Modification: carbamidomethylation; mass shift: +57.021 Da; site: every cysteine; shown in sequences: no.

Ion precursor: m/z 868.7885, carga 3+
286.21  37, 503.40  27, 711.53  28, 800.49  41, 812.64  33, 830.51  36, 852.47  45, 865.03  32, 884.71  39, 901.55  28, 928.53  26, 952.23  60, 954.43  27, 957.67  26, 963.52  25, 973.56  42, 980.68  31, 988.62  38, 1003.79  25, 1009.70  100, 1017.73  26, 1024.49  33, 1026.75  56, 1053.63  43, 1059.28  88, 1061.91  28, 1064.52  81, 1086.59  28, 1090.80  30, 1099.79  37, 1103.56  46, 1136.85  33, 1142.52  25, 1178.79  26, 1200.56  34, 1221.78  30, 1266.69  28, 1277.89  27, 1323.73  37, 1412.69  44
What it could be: {"ALSTLPTIIADNAGYDSADLVSQLR": "90%"}
Modifications: none | Formula: C113H186N30O40 | Monoisotopic mass: 2603.3443 Da | Precursor error: -0.2 ppm | Explained intensity: 22% | Bonds covered: 8 of 24 | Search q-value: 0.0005 | Taxon: Pogona vitticeps | Residues whose order the peaks leave open: A1-A10, D11-A13, D19-V21, S22-R25
Peaks accounted for: 503.40 -> y4 | 830.51 -> y7 | 901.55 -> y8 | 988.62 -> y9 | 1103.56 -> y10 | 1266.69 -> y11 | 1323.73 -> y12 | 812.64 -> y15++ | 852.47 -> b17++ | 963.52 -> b10-H2O

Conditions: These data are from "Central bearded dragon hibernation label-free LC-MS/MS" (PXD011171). Origin (species): Pogona vitticeps. Peptides were produced with trypsin as the protease. MS instrument: Orbitrap Fusion Lumos. Fragment masses are of low resolution, good to about 0.5 m/z.